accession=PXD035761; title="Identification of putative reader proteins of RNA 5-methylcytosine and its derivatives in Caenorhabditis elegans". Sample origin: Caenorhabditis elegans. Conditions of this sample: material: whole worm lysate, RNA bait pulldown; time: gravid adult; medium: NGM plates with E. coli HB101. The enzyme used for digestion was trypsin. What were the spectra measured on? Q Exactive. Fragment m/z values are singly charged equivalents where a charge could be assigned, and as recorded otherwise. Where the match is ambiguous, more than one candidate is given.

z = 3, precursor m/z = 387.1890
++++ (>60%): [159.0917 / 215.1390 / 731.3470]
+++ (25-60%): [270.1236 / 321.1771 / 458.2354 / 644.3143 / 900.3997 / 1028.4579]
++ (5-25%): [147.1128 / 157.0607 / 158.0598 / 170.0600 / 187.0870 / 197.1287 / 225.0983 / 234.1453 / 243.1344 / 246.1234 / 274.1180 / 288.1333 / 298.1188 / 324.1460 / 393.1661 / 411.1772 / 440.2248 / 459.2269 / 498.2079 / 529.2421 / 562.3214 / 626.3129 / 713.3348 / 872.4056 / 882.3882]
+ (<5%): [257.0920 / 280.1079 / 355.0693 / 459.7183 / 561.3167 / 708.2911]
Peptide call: LEWSWHSSK
How sure: very strong, 99%
PTMs: none; Theoretical neutral mass: 1158.5458 Da; Precursor mass error: -0.5 ppm; Explained intensity: 76%; Bonds covered: 7 of 8; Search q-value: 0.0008; From protein: Acetyl-CoA carboxylase (pod-2, H2L0M0); Position in protein: 884-892; Neutral mass: 1158.545 Da; Specificity: one end was not made by the enzyme; Order not shown by the fragments: L1-E2
Peak annotations: y1+ (147.1128), y2+ (234.1453), y3+ (321.1771), y4+ (458.2354), y5+ (644.3143), y6+ (731.3470), b2+ (243.1344), y4-H2O+ (440.2248), y6-H2O+ (713.3348), y7-NH3+ (900.3997), y8-H2O+ (1028.4579), a2+ (215.1390), internal HS (225.0983), internal WS-CO (246.1234), internal WS (274.1180), internal WH (324.1460), internal SWH-H2O (393.1661), internal SWH (411.1772), internal SWHS (498.2079), imm W (159.0917)